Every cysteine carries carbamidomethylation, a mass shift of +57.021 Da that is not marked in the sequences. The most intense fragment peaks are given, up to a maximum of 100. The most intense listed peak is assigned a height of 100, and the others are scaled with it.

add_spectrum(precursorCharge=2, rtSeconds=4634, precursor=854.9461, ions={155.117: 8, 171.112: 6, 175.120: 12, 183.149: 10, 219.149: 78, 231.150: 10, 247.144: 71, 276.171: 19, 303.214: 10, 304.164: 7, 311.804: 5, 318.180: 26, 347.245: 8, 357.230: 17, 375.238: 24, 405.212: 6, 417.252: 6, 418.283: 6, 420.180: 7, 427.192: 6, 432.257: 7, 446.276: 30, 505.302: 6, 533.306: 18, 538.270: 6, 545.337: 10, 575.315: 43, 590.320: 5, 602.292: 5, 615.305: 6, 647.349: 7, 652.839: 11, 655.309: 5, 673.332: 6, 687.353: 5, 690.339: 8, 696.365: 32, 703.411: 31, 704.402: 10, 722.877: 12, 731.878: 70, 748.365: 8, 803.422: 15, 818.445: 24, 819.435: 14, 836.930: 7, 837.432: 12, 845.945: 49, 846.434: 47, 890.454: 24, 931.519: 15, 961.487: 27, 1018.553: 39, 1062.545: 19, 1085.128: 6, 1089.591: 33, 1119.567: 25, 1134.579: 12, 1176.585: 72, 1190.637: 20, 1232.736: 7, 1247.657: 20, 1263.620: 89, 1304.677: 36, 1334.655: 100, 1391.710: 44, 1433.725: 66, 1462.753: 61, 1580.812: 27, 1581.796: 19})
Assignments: 171.112 int(VA); 219.149 a2; 247.144 b2; 303.214 y2; 318.180 b3; 405.212 b4; 432.257 y3; 545.337 y4; 602.292 b7-H2O; 652.839 y13(2+); 673.332 b8-H2O; 687.353 y14-H2O(2+); 696.365 y14(2+); 703.411 y6; 722.877 y15-H2O(2+); 731.878 y15(2+); 818.445 y7; 845.945 precursor-H2O(2+); 846.434 precursor-NH3(2+); 931.519 y8; 1018.553 y9; 1089.591 y10; 1190.637 y11; 1247.657 y12; 1304.677 y13; 1391.710 y14; 1462.753 y15
Rank 1: FVASGGTASLDSAIERK
Chance of being right: 55%
Also possible: KFVASGGTASLDSAIER - 35%
The fragments do not clearly separate these candidates.
Precursor neutral mass: 1707.878 Da

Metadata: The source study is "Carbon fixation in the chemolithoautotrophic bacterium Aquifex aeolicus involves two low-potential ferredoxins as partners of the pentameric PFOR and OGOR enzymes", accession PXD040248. The sample was prepared from Aquifex aeolicus. Sample conditions: strain: VF5; material: cells; medium: SME mineral medium with H2/CO2 and thiosulfate; time: late exponential phase; extract: soluble fraction. Digestion protease: trypsin. Peptides were fragmented with HCD and the spectra were recorded on Q Exactive.